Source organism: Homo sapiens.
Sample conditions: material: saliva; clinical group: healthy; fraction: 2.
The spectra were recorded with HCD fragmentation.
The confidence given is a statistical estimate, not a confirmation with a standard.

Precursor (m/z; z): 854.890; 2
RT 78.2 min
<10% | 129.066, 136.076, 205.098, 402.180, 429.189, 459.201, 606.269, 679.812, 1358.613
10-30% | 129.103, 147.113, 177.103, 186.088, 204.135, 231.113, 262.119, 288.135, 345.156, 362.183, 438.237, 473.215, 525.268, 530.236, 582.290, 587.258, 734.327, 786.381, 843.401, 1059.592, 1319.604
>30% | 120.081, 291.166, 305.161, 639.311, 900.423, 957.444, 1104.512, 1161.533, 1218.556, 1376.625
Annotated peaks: 147.113: y1; 204.135: y2; 291.166: y3; 438.237: y4; 525.268: y5; 582.290: y6; 639.311: y7; 786.381: y8; 843.401: y9; 900.423: y10; 957.444: y11; 1104.512: y12; 1161.533: y13; 1218.556: y14; 1319.604: y15; 1376.625: y16; 129.066: b2; 186.088: b3; 129.103: y1-H2O; 1358.613: y16-H2O; 679.812: y16-H2O++; 473.215: b6-H2O; 530.236: b7-H2O; 587.258: b8-H2O; 734.327: b9-H2O; 177.103: internal-GF-CO; 205.098: internal-GF; 262.119: internal-GFG; 120.081: Imm-F
Proposed peptides: {"GAGFGTGGFGGGFGGSFSGK": "99%"}
Modified residues: none; Elemental formula: C77H105N21O24; Calculated monoisotopic mass: 1707.7641 Da; Share of listed intensity explained: 84%; Backbone bonds with an ion: 18 of 19; Precursor neutral mass: 1707.765 Da; Order not shown by the fragments: G1-A2